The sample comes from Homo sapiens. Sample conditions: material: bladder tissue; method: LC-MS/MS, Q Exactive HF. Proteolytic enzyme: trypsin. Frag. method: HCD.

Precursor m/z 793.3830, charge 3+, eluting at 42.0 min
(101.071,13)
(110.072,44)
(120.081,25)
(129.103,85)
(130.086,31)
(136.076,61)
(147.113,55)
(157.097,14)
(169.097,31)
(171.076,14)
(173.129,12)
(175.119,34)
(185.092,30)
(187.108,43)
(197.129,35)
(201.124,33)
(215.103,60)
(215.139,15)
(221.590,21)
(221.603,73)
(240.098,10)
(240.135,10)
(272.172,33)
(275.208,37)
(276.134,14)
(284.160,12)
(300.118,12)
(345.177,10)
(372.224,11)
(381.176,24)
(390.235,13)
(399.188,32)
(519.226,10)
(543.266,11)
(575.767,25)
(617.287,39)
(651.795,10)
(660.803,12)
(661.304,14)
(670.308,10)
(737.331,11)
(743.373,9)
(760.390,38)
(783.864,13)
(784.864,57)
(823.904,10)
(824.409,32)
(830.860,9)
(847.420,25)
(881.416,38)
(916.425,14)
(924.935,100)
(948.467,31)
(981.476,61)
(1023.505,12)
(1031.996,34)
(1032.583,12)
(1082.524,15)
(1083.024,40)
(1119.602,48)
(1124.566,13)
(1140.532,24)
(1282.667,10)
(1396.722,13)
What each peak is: 147.113 y1 +K | 275.208 y2 +K | 390.235 y3 +D | 1119.602 y10 | 1282.667 y11 +Y | 823.904 y14^2 +SYN | 881.416 y15^2 +D | 924.935 y16^2 +S | 981.476 y17^2 +L | 1031.996 y18^2 +T | 1082.524 y19^2 +T | 215.103 b2 +VD | 129.103 y1-H2O | 130.086 y1-NH3 | 372.224 y3-H2O | 916.425 y16-NH3^2 | 399.188 b4-H2O | 187.108 a2 | 173.129 int(LS-CO) | 197.129 int(TL-H2O) | 201.124 int(LS) | 215.139 int(TL) | 136.076 imm(Y)
Candidates:
- VDTTLSDSYNYSGTENLKDKK [0.99]
Modifications: none
Chemical formula: C101H160N26O40
Bonds covered: 11 of 20
Organism: Homo sapiens